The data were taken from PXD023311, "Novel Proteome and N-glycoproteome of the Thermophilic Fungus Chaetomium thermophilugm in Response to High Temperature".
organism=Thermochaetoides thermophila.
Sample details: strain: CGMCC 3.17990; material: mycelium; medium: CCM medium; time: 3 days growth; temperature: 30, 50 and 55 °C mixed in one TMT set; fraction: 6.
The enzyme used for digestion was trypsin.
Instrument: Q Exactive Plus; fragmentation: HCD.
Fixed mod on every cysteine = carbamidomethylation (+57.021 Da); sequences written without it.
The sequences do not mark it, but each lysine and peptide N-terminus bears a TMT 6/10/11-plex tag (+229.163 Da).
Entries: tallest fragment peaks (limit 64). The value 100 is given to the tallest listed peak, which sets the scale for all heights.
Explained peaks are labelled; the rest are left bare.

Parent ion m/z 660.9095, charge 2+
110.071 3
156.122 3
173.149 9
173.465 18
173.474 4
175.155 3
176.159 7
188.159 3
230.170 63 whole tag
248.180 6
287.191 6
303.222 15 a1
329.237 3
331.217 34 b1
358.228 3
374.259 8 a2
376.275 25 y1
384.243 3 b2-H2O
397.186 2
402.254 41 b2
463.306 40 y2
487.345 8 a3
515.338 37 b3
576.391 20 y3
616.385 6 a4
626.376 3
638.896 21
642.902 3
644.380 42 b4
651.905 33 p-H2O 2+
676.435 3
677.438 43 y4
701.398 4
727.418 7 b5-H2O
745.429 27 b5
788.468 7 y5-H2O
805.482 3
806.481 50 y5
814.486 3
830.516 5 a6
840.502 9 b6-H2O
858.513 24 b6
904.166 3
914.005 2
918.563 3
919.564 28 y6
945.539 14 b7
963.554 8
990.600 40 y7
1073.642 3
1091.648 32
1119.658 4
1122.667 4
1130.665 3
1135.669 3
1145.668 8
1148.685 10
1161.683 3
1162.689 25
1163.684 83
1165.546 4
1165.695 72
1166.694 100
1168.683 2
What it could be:
1. TAIETISK (prob. 0.99)
Formula: C53[13C]8H107N11[15N]2O18
Intensity explained: 57%
Backbone bonds with an ion: 7 of 7
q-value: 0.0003
Organism: Chaetomium thermophilum